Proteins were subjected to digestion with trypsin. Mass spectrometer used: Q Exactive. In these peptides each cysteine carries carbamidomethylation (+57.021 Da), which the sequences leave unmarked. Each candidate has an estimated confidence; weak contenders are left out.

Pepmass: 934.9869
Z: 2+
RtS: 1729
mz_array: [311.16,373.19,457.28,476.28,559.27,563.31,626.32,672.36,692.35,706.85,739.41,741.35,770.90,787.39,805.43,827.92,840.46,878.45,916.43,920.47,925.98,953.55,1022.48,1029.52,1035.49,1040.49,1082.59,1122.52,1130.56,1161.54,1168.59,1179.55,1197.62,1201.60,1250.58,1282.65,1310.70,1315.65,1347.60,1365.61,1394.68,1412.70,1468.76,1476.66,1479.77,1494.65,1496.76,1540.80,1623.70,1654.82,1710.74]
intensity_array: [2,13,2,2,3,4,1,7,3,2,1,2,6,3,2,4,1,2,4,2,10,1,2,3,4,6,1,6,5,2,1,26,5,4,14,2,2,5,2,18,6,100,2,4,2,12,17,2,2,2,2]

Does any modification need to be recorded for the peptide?
None to report.

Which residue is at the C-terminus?
K (lysine).

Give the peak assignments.
y5	559.27
y6	672.36
y7	787.39
y8	916.43
y9	1029.52
y10	1130.56
y11	1201.60
y12	1315.65
y13	1412.70
y13++	706.85
y14	1540.80
y14++	770.90
y15	1654.82
y15++	827.92
y16++	878.45
b4	457.28
b7	739.41
b8	840.46
b9	953.55
b10	1082.59
b11	1197.62
b12	1310.70
b14	1496.76
y13-H2O	1394.68
a14	1468.76
prec-H2O++	925.98

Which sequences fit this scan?
* LTNKPNATIEDLGEPEK - 99%
Likely co-fragmented peptide: SASEEDAGSDDLESSEIK [z=2] - y5 563.31, y6 692.35, y9 1035.49, y10 1122.52, y11 1179.55, y12 1250.58, y13 1365.61, y14 1494.65, y15 1623.70, y16 1710.74